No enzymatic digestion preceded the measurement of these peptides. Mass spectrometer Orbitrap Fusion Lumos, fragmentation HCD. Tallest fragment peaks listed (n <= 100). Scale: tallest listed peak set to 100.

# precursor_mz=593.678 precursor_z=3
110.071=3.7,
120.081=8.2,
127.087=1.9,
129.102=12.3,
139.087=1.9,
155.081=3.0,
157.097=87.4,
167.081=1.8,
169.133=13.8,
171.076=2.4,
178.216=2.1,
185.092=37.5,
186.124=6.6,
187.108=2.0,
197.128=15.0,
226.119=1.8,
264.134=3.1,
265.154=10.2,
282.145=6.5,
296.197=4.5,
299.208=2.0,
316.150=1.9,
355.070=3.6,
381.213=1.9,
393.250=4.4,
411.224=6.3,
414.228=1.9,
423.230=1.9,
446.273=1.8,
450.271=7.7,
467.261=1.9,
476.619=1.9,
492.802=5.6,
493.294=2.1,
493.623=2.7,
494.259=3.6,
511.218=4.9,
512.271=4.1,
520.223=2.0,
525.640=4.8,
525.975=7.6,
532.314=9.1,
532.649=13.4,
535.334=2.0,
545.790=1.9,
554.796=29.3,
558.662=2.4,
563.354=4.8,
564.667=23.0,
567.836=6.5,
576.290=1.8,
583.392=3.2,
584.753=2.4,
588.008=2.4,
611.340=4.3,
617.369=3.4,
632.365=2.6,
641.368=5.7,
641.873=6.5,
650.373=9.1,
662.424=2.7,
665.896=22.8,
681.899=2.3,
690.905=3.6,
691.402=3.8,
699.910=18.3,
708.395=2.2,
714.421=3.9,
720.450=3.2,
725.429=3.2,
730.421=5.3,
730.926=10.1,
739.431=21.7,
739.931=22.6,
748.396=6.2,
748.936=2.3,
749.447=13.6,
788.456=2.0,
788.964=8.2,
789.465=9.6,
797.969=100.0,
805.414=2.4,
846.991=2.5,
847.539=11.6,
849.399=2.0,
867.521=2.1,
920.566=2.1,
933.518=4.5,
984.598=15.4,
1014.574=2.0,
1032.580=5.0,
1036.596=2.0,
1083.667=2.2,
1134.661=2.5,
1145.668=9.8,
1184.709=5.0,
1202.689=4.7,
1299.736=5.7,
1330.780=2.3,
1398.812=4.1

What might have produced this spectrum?
1) SPPVVDTVHGKVLGKFV (prob. 0.99)

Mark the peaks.
265.154 is y2 | 393.250 is y3 | 197.128 is y3 2+ | 450.271 is y4 | 563.354 is y5 | 662.424 is y6 | 847.539 is y8 | 984.598 is y9 | 492.802 is y9 2+ | 1083.667 is y10 | 1184.709 is y11 | 1299.736 is y12 | 650.373 is y12 2+ | 1398.812 is y13 | 699.910 is y13 2+ | 749.447 is y14 2+ | 797.969 is y15 2+ | 532.314 is y15 3+ | 564.667 is y16 3+ | 185.092 is b2 | 282.145 is b3 | 381.213 is b4 | 641.368 is y12-H2O 2+ | 690.905 is y13-H2O 2+ | 788.964 is y15-H2O 2+ | 167.081 is b2-H2O | 264.134 is b3-H2O | 748.936 is b15-H2O 2+ | 157.097 is a2 | 186.124 is int(GK) | 296.197 is int(PVV) | 299.208 is int(LGK) | 316.150 is int(VDT) | 411.224 is int(PVVD) | 446.273 is int(LGKF) | 512.271 is int(PVVDT) | 611.340 is int(PVVDTV) | 110.071 is H immonium | 120.081 is F immonium | 532.649 is y15 3+ 13C | 641.873 is y12-H2O 2+ 13C | 691.402 is y13-H2O 2+ 13C | 789.465 is y15-H2O 2+ 13C